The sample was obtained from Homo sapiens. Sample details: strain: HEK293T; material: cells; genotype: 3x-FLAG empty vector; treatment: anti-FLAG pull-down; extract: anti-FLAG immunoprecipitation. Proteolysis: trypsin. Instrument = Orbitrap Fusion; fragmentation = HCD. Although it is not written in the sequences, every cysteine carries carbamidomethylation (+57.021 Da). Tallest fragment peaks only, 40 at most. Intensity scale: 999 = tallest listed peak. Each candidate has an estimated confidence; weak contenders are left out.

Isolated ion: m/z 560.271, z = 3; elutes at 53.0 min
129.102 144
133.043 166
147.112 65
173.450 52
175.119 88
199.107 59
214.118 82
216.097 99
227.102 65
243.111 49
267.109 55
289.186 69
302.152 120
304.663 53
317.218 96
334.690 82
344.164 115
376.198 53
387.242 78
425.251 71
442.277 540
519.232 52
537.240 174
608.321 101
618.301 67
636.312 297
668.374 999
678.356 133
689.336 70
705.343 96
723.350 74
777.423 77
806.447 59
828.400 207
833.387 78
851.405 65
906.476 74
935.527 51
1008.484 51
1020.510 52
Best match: EHGVGGVSQCPEPGLR
Confidence in the match: 99%
PTMs: only the fixed ones | Chemical formula: C69H111N23O24S | Monoisotopic mass: 1677.7893 Da | Share of listed intensity explained: 67% | Bond coverage: 8 of 15 | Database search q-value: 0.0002 | Protein: 182 kDa tankyrase-1-binding protein (TNKS1BP1, Q9C0C2) | Position in protein: 1364-1379 | Neutral mass: 1677.791 Da | Residues the ladder does not order: E1-H2, G3-G6, P11-E12, P13-L15
Ions assigned:
C(cam) immonium	133.043
y1	175.119
PE-CO internal	199.107
GVG internal	214.118
SQ internal	216.097
PE internal	227.102
b2	267.109
y6++	334.690
y4-NH3	425.251
y4	442.277
b6-H2O	519.232
b6	537.240
b7-H2O	618.301
b7	636.312
y6	668.374
b8	723.350
y7	828.400
b9-H2O	833.387
b9	851.405